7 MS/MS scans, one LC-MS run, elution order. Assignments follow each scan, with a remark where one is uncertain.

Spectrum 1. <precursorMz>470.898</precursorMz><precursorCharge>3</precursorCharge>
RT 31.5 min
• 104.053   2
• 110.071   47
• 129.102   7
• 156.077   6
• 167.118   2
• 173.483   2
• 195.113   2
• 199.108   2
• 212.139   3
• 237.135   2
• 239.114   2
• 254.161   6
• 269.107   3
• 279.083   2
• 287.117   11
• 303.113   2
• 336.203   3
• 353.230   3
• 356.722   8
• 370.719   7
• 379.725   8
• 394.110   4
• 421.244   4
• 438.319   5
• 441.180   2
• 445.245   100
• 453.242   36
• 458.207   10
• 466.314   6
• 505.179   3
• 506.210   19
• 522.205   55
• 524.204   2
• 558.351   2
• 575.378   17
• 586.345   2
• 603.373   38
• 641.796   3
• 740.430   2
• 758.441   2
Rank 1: KM(ox)MDPRVLHHM (prob. 50%); else KMM(ox)DPRVLHHM (prob. 40%)
The peaks do not settle the modification site.
Protein: Signal recognition particle subunit SRP54 (SRP54, P61011); Protein's organism: Homo sapiens
Peak labels (first sequence):
• 104.053   2 imm(M)
• 110.071   47 imm(H)
• 129.102   7 none
• 156.077   6 none
• 167.118   2 none
• 173.483   2 none
• 195.113   2 none
• 199.108   2 none
• 212.139   3 b2-CH4SO
• 237.135   2 none
• 239.114   2 none
• 254.161   6 internal PR
• 269.107   3 y2-H2O
• 279.083   2 internal M(ox)M
• 287.117   11 y2
• 303.113   2 none
• 336.203   3 none
• 353.230   3 internal PRV
• 356.722   8 none
• 370.719   7 none
• 379.725   8 none
• 394.110   4 internal M(ox)MD
• 421.244   4 none
• 438.319   5 none
• 441.180   2 none
• 445.245   100 y7(2+)
• 453.242   36 none
• 458.207   10 b4-CH4SO
• 466.314   6 internal PRVL
• 505.179   3 b4-NH3
• 506.210   19 none
• 522.205   55 b4
• 524.204   2 none
• 558.351   2 none
• 575.378   17 none
• 586.345   2 none
• 603.373   38 internal PRVLH
• 641.796   3 y10(2+)
• 740.430   2 internal PRVLHH
• 758.441   2 none

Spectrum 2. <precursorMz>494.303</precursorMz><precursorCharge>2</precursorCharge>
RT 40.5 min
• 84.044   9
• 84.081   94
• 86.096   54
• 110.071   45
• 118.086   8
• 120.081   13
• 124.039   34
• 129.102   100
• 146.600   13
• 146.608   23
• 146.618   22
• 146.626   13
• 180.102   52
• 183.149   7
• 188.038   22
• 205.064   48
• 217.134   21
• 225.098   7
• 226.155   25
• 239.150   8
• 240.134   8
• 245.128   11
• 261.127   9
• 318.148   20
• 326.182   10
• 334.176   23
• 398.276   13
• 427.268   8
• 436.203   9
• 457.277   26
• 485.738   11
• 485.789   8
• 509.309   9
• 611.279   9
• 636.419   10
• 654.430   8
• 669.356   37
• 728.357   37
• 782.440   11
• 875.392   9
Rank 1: KQAVKVPFA (prob. 90%)
Modified residues: none; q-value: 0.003; Protein: General transcription factor II-I (GTF2I, P78347); Protein's organism: Homo sapiens
Peak labels:
• 84.044   9 imm(Q-NH3)
• 84.081   94 imm(K-NH3)
• 86.096   54 none
• 110.071   45 none
• 118.086   8 none
• 120.081   13 imm(F)
• 124.039   34 none
• 129.102   100 none
• 146.600   13 none
• 146.608   23 none
• 146.618   22 none
• 146.626   13 none
• 180.102   52 none
• 183.149   7 none
• 188.038   22 none
• 205.064   48 none
• 217.134   21 none
• 225.098   7 none
• 226.155   25 none
• 239.150   8 b2-H2O
• 240.134   8 b2-NH3
• 245.128   11 none
• 261.127   9 none
• 318.148   20 none
• 326.182   10 none
• 334.176   23 y3
• 398.276   13 none
• 427.268   8 b4
• 436.203   9 none
• 457.277   26 none
• 485.738   11 none
• 485.789   8 precursor-NH3(2+)
• 509.309   9 none
• 611.279   9 none
• 636.419   10 b6-H2O
• 654.430   8 b6
• 669.356   37 none
• 728.357   37 none
• 782.440   11 none
• 875.392   9 none
Probable co-eluting peptide: GM(ox)LPDPKNV, 2+, precursor 493.75. Ions: y1 at 118.086 | b2 at 205.064 | b3 at 318.148 | y4 at 457.277 | y6 at 669.356 | y7 at 782.440

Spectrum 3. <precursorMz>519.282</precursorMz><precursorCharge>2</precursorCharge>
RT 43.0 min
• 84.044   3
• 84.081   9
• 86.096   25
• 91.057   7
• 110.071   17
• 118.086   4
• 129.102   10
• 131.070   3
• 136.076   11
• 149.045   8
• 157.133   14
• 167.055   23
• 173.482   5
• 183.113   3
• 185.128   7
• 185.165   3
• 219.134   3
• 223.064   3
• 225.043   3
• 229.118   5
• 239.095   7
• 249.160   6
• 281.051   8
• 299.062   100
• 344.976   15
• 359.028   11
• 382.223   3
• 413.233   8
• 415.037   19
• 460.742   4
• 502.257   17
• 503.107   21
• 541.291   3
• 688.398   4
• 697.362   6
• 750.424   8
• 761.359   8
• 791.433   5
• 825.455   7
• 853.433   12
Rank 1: ALCPRIHEV (prob. 99%)
Modified residues: none; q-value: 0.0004; Protein: Dystrophia myotonica WD repeat-containing protein (DMWD, Q09019); Protein's organism: Homo sapiens
Peak labels:
• 84.044   3 imm(E-H2O)
• 84.081   9 none
• 86.096   25 imm(L/I)
• 91.057   7 none
• 110.071   17 imm(H)
• 118.086   4 y1
• 129.102   10 none
• 131.070   3 none
• 136.076   11 none
• 149.045   8 none
• 157.133   14 a2
• 167.055   23 none
• 173.482   5 none
• 183.113   3 none
• 185.128   7 b2
• 185.165   3 none
• 219.134   3 none
• 223.064   3 none
• 225.043   3 none
• 229.118   5 y2-H2O
• 239.095   7 none
• 249.160   6 none
• 281.051   8 none
• 299.062   100 none
• 344.976   15 none
• 359.028   11 none
• 382.223   3 none
• 413.233   8 none
• 415.037   19 none
• 460.742   4 b8(2+)
• 502.257   17 none
• 503.107   21 none
• 541.291   3 b5
• 688.398   4 none
• 697.362   6 none
• 750.424   8 y6
• 761.359   8 none
• 791.433   5 b7
• 825.455   7 none
• 853.433   12 y7

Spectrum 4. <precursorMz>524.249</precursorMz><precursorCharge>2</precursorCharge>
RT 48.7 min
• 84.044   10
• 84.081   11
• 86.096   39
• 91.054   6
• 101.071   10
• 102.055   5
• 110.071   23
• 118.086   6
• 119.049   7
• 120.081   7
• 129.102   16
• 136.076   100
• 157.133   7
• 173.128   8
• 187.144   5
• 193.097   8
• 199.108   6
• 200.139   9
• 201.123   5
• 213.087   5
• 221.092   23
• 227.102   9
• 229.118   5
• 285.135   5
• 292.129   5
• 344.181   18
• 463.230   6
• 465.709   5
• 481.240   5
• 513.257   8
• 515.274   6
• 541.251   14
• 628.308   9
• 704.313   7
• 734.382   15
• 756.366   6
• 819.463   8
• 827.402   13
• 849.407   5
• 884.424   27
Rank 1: YGAQFHPEV (prob. 99%)
Modified residues: none; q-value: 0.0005; Protein: GMP synthase [glutamine-hydrolyzing] (GMPS, P49915); Protein's organism: Homo sapiens
Peak labels:
• 84.044   10 imm(E-H2O)
• 84.081   11 none
• 86.096   39 none
• 91.054   6 none
• 101.071   10 imm(Q)
• 102.055   5 imm(E)
• 110.071   23 imm(H)
• 118.086   6 y1
• 119.049   7 none
• 120.081   7 imm(F)
• 129.102   16 none
• 136.076   100 imm(Y)
• 157.133   7 none
• 173.128   8 none
• 187.144   5 none
• 193.097   8 a2
• 199.108   6 internal PE-CO
• 200.139   9 none
• 201.123   5 none
• 213.087   5 none
• 221.092   23 b2
• 227.102   9 internal PE
• 229.118   5 y2-H2O
• 285.135   5 internal FH
• 292.129   5 b3
• 344.181   18 y3
• 463.230   6 y4-H2O
• 465.709   5 b8(2+)
• 481.240   5 y4
• 513.257   8 none
• 515.274   6 none
• 541.251   14 none
• 628.308   9 y5
• 704.313   7 b6
• 734.382   15 none
• 756.366   6 y6
• 819.463   8 none
• 827.402   13 y7
• 849.407   5 none
• 884.424   27 y8

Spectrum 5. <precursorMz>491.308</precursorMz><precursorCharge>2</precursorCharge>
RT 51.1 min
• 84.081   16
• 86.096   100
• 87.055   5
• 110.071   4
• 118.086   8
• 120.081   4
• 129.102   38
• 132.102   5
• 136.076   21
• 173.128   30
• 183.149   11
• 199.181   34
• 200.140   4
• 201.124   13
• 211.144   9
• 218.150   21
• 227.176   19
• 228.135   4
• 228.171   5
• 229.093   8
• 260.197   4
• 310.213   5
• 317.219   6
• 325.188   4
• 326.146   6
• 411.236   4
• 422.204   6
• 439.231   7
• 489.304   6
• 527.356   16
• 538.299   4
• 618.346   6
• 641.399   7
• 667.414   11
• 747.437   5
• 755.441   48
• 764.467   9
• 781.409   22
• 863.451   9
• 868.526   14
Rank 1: ILNNPIVKA (prob. 99%)
Modified residues: none; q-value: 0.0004; Protein: DBIRD complex subunit ZNF326 (ZNF326, Q5BKZ1); Protein's organism: Homo sapiens
Peak labels:
• 84.081   16 imm(K-NH3)
• 86.096   100 imm(L/I)
• 87.055   5 imm(N)
• 110.071   4 none
• 118.086   8 none
• 120.081   4 none
• 129.102   38 none
• 132.102   5 none
• 136.076   21 none
• 173.128   30 none
• 183.149   11 internal PI-CO
• 199.181   34 a2
• 200.140   4 y2-H2O
• 201.124   13 y2-NH3
• 211.144   9 internal PI
• 218.150   21 y2
• 227.176   19 b2
• 228.135   4 internal LN
• 228.171   5 internal VK
• 229.093   8 internal NN
• 260.197   4 none
• 310.213   5 internal PIV
• 317.219   6 y3
• 325.188   4 internal NPI
• 326.146   6 internal NNP
• 411.236   4 none
• 422.204   6 none
• 439.231   7 internal LNNP
• 489.304   6 none
• 527.356   16 y5
• 538.299   4 none
• 618.346   6 none
• 641.399   7 y6
• 667.414   11 none
• 747.437   5 b7-NH3
• 755.441   48 y7
• 764.467   9 b7
• 781.409   22 none
• 863.451   9 none
• 868.526   14 y8

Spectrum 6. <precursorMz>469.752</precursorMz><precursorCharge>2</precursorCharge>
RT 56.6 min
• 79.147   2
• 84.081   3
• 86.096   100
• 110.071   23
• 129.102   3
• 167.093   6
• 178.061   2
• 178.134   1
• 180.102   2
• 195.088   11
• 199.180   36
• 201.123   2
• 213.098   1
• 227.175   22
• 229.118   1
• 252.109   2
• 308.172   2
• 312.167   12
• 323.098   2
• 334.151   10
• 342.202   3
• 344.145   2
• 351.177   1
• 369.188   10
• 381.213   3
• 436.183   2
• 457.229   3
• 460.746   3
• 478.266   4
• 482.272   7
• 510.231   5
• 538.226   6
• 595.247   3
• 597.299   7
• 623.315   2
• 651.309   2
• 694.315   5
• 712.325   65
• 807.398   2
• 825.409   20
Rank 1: ILDDIGHGV (prob. 99%)
Modified residues: none; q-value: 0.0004; Protein: Abl interactor 2 (ABI2, Q9NYB9); Protein's organism: Homo sapiens
Peak labels:
• 79.147   2 none
• 84.081   3 none
• 86.096   100 imm(L/I)
• 110.071   23 imm(H)
• 129.102   3 none
• 167.093   6 internal GH-CO
• 178.061   2 none
• 178.134   1 none
• 180.102   2 none
• 195.088   11 internal GH
• 199.180   36 a2
• 201.123   2 internal LD-CO
• 213.098   1 none
• 227.175   22 b2
• 229.118   1 internal LD
• 252.109   2 internal GHG
• 308.172   2 internal IGH
• 312.167   12 y3
• 323.098   2 none
• 334.151   10 none
• 342.202   3 b3
• 344.145   2 internal LDD
• 351.177   1 y4-H2O
• 369.188   10 y4
• 381.213   3 none
• 436.183   2 none
• 457.229   3 b4
• 460.746   3 precursor-H2O(2+)
• 478.266   4 none
• 482.272   7 y5
• 510.231   5 none
• 538.226   6 none
• 595.247   3 none
• 597.299   7 y6
• 623.315   2 none
• 651.309   2 none
• 694.315   5 y7-H2O
• 712.325   65 y7
• 807.398   2 y8-H2O
• 825.409   20 y8

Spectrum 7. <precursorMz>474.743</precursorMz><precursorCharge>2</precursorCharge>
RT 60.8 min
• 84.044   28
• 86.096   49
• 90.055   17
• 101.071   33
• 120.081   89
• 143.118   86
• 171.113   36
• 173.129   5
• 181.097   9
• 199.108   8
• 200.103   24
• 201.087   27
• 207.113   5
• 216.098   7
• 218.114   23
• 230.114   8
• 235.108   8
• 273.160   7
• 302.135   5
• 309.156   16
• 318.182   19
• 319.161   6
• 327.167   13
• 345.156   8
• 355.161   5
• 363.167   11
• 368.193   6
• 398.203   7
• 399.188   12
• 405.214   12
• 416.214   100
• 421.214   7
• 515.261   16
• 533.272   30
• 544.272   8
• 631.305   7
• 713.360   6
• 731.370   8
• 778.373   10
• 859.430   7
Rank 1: GLFSQPTQA (prob. 99%)
Modified residues: none; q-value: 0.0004; Protein: Nucleoporin p54 (NUP54, Q7Z3B4); Protein's organism: Homo sapiens
Peak labels:
• 84.044   28 imm(Q-NH3)
• 86.096   49 imm(L/I)
• 90.055   17 y1
• 101.071   33 imm(Q)
• 120.081   89 imm(F)
• 143.118   86 a2
• 171.113   36 b2
• 173.129   5 none
• 181.097   9 internal PT-H2O
• 199.108   8 internal PT
• 200.103   24 y2-H2O
• 201.087   27 y2-NH3
• 207.113   5 internal FS-CO
• 216.098   7 internal SQ
• 218.114   23 y2
• 230.114   8 internal TQ
• 235.108   8 internal FS
• 273.160   7 none
• 302.135   5 y3-NH3
• 309.156   16 internal QPT-H2O
• 318.182   19 b3
• 319.161   6 y3
• 327.167   13 internal QPT
• 345.156   8 internal FSQ-H2O
• 355.161   5 none
• 363.167   11 internal FSQ
• 368.193   6 none
• 398.203   7 y4-H2O
• 399.188   12 y4-NH3
• 405.214   12 b4
• 416.214   100 y4
• 421.214   7 none
• 515.261   16 b5-H2O
• 533.272   30 b5
• 544.272   8 y5
• 631.305   7 y6
• 713.360   6 b7-H2O
• 731.370   8 b7
• 778.373   10 y7
• 859.430   7 b8

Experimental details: The sample under study is from Homo sapiens. Sample details: run type: fraction series; strain: SK-N-MC expressing HLA-A*02:01; material: cells; health: Ewing sarcoma; treatment: interferon gamma; dose: 100 IU/mL; time: 24 h; extract: HLA class I peptides (bb7.2 immunoprecipitation); fraction: 7. Note that the peptides were measured with no protease digestion. Setup: Orbitrap Fusion, HCD.